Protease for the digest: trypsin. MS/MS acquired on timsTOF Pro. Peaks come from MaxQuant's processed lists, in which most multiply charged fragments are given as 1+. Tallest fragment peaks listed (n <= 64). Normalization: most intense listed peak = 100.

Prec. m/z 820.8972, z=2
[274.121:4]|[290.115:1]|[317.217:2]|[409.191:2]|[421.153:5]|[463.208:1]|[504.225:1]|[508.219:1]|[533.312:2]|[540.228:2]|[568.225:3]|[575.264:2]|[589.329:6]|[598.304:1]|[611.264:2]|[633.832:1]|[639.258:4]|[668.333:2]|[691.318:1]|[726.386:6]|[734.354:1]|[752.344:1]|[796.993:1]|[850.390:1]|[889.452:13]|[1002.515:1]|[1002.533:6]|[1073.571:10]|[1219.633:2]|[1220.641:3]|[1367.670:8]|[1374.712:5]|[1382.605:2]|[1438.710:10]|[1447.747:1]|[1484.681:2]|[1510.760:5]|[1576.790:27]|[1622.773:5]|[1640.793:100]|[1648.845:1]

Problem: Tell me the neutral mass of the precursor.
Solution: In daltons, 1639.780, from (m/z − 1.00728) × 2.

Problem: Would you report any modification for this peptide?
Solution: The answer is yes: oxidation on M4.

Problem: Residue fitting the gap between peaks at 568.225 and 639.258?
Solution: Gap 71.033: alanine (A), residue mass 71.037.

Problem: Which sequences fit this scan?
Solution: MAAM[Oxidation]FAIYHGSQGLK, probability 0.99

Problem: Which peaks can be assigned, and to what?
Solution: 274.121 b3, 290.115 internal AAM[Oxidation], 317.217 y3, 421.153 b4, 504.225 b5-CH4SO, 540.228 a5, 568.225 b5, 575.264 b6-CH4SO, 589.329 y6, 611.264 a6, 639.258 b6, 726.386 y7, 752.344 b7, 889.452 y8, 1002.533 y9, 1073.571 y10, 1220.641 y11, 1367.670 y12, 1374.712 y13-CH4SO, 1438.710 y13, 1640.793 precursor

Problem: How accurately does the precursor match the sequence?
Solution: m/z calculated: 820.8998. Resulting error: -3.2 ppm.

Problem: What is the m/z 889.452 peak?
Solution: The identity of the m/z 889.452 peak is y8: the last 8 residues (YHGSQGLK), charge 1+.

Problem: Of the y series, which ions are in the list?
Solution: y3, y6, y7, y8, y9, y10, y11, y12 and y13.

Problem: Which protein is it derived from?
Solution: Glycine dehydrogenase (decarboxylating), mitochondrial (Gldc, Q91W43), residues 396 to 410.